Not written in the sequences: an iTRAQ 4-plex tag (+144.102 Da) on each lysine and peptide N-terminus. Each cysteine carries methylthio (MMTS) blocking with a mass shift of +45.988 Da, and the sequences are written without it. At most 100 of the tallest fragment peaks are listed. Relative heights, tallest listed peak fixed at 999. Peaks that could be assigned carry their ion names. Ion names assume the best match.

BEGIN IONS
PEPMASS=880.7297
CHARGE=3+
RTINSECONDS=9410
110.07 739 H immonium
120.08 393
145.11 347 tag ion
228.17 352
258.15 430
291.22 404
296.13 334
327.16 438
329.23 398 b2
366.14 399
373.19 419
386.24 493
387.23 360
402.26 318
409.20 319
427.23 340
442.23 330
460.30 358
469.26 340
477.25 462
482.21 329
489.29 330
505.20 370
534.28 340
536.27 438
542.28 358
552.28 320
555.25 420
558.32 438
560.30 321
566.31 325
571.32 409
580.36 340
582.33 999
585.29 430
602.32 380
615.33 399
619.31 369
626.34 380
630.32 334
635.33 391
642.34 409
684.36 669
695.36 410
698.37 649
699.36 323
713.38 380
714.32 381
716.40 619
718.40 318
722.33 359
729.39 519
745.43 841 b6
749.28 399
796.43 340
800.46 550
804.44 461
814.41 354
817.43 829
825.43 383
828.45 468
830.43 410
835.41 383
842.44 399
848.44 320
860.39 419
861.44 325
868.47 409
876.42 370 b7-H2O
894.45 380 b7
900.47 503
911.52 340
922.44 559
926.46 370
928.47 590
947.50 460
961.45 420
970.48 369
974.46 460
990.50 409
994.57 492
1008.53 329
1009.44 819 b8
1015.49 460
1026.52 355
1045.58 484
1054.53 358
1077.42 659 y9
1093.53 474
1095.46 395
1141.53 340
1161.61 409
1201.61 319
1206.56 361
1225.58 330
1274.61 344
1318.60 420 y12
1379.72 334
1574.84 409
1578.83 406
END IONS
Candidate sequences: {"IAGPVYCDPDTGALSLQDELSCH": "90%"}
Mods: only the fixed ones
Formula: C108[13C]3H174N27[15N]O38S4
Calculated monoisotopic mass: 2639.1498 Da
Share of listed intensity explained: 12%
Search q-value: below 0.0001
Protein match: Uncharacterized protein (DN052_07830, A0A2W1K311)
Location: 164-186
Measured neutral mass: 2639.167 Da
Order not fixed by the main ion series: I1-A2, G3-Y6, P9-T11, G12-L14, S15-H23

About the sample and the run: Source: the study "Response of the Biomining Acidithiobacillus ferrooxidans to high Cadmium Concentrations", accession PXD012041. Sample organism: Acidithiobacillus ferrooxidans ATCC 53993. Sample conditions: strain: ATCC 53993; material: cells; itraq mix: control (114), adapted to 100 mM CdSO4 (115), 60 min shock in 75 mM CdSO4 (116). The protease used was trypsin. Spectra were acquired on TripleTOF 5600.